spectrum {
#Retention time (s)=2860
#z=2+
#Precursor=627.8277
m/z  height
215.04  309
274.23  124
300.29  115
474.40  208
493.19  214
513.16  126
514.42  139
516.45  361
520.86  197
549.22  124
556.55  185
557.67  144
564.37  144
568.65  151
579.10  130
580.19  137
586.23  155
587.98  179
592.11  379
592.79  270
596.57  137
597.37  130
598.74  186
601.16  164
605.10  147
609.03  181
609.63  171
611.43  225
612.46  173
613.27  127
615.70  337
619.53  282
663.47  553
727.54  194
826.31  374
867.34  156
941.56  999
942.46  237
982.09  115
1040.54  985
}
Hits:
- TLVDYFNQVR	99%
Elemental formula: C57H87N15O17
Precursor mass error: +0.3 ppm
Termini: one end was not made by the enzyme
Stretches of unproven order: T1-L2, N7-Q8, V9-R10
Annotation: y_7 (941.56) | y_8 (1040.54) | y_5 (663.47) | b_5 (592.11) | y_6 (826.31) | y_4 (516.45) | b_2 (215.04) | y_7 iso1 (942.46) | y_8^2 (520.86) | y_2 (274.23)

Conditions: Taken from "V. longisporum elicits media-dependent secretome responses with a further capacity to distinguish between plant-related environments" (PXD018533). The biological material was derived from Verticillium longisporum. The study compares the secreted proteins (exoproteome) of the vascular plant pathogen Verticillium longisporum grown in different media, including non-plant media, pectin-rich simulated xylem medium and xylem sap extracted from Brassica napus. Pre-grown mycelium was shifted into each medium for four days, and supernatant proteins were analysed by gel-based label-free LC-MS/MS. The proteins were cleaved with trypsin. Precursors were fragmented using CID; instrument: LTQ Orbitrap Velos. Fragment m/z values are accurate only to about 0.5.